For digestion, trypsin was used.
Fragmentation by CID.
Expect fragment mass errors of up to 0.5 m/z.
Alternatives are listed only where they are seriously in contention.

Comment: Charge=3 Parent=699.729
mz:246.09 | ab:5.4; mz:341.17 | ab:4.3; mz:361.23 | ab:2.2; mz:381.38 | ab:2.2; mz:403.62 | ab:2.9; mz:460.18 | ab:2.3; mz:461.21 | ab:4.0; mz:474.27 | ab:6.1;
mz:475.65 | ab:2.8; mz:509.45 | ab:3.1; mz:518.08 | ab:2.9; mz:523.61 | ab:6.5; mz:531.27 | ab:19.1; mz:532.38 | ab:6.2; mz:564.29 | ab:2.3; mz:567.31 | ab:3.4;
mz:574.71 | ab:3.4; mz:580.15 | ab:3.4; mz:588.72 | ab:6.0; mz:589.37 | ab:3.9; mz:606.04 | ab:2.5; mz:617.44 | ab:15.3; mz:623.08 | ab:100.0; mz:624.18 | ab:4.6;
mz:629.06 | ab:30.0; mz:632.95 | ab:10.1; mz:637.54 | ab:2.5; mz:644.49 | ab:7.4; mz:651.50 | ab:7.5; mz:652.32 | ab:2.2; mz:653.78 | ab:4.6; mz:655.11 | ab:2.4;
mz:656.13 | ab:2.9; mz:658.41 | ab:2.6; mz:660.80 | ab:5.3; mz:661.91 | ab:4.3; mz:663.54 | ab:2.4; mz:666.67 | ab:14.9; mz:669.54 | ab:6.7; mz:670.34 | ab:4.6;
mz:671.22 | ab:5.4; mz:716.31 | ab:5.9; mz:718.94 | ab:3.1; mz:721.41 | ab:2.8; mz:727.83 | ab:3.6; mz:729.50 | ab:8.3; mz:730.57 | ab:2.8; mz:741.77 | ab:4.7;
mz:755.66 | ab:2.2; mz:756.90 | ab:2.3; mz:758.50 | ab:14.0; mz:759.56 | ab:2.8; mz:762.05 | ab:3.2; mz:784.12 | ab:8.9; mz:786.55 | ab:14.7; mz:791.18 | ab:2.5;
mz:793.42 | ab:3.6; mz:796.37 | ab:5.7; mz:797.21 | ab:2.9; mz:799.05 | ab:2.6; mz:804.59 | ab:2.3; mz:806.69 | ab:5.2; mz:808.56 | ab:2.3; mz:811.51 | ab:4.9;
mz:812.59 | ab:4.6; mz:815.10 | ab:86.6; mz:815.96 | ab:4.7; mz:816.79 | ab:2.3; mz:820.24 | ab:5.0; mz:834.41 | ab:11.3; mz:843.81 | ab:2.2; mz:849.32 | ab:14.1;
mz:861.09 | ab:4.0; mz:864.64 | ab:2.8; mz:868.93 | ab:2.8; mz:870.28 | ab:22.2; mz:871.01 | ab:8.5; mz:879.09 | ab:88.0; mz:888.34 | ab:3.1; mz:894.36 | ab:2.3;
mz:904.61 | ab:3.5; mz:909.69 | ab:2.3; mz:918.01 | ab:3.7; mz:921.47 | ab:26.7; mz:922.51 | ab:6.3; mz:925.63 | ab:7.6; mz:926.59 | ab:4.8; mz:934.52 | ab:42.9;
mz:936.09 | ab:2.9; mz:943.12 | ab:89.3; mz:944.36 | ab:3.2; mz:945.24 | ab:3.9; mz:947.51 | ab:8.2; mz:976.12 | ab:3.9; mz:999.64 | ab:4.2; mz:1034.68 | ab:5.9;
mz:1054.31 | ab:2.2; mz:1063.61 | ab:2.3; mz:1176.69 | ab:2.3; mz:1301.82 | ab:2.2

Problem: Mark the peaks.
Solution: 246.09: y2, 361.23: y3, 474.27: y4, 531.27: y5, 644.49: y6, 758.50: y7, 921.47: y8, 1034.68: y9, 1301.82: y12, 729.50: y13^2, 786.55: y14^2, 815.10: y15^2, 879.09: y16^2, 943.12: y17^2, 629.06: y17^3, 666.67: y18^3, 341.17: b3, 796.37: b7, 1063.61: b10, 1176.69: b11, 784.12: b14^2, 870.28: y16-18^2, 759.56: y7 13C, 797.21: b7 13C, 922.51: y8 13C

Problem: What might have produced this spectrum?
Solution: {"VIQQGNRPGLIYNIGIDVK": "high"}

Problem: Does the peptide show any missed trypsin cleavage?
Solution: None present.

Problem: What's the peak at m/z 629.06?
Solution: Peak at m/z 629.06, assigned y17^3: the last 17 residues (QQGNRPGLIYNIGIDVK), charge 3+.

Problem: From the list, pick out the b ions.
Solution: b3, b7, b10, b11 and b14.